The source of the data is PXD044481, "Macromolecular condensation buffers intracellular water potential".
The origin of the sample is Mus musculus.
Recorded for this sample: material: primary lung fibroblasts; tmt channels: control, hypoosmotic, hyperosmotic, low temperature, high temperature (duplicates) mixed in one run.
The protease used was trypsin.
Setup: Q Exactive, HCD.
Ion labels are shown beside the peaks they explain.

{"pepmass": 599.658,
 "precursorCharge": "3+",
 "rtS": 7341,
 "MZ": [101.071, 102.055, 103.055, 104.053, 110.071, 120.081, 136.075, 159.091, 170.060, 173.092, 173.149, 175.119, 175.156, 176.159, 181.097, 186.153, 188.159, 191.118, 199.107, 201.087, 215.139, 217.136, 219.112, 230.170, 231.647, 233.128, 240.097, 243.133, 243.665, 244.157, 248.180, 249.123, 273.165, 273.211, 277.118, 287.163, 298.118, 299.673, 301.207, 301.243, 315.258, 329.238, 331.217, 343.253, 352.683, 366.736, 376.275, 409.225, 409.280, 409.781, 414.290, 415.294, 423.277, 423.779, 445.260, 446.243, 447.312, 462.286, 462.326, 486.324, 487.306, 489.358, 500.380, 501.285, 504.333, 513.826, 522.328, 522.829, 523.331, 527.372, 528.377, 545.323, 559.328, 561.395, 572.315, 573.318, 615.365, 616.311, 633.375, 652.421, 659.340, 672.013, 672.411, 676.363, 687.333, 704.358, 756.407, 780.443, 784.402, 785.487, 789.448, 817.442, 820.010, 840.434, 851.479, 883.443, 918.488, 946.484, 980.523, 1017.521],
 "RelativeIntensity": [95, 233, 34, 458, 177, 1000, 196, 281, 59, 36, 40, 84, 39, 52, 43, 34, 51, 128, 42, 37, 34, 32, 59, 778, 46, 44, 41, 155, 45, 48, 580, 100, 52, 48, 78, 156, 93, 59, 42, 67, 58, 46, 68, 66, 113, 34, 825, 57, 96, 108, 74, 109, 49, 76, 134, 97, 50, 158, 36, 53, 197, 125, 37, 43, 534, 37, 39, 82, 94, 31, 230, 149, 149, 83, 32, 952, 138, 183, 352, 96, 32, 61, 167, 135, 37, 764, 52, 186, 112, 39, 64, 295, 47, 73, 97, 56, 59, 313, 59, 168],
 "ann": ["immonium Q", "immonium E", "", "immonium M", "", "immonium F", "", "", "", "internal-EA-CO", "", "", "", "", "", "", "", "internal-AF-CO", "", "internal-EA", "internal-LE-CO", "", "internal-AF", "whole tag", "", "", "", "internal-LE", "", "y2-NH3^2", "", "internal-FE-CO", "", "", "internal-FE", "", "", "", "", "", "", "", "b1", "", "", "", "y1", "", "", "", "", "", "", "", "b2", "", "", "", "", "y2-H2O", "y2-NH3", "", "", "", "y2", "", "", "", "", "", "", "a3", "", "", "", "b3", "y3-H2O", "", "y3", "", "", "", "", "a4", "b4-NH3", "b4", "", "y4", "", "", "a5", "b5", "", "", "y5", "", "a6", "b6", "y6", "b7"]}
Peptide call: [TMT6plex]-TNQMLEAFEQK[TMT6plex] 0.99
Monoisotopic mass: 1795.9544 Da | Protein's organism: Mus musculus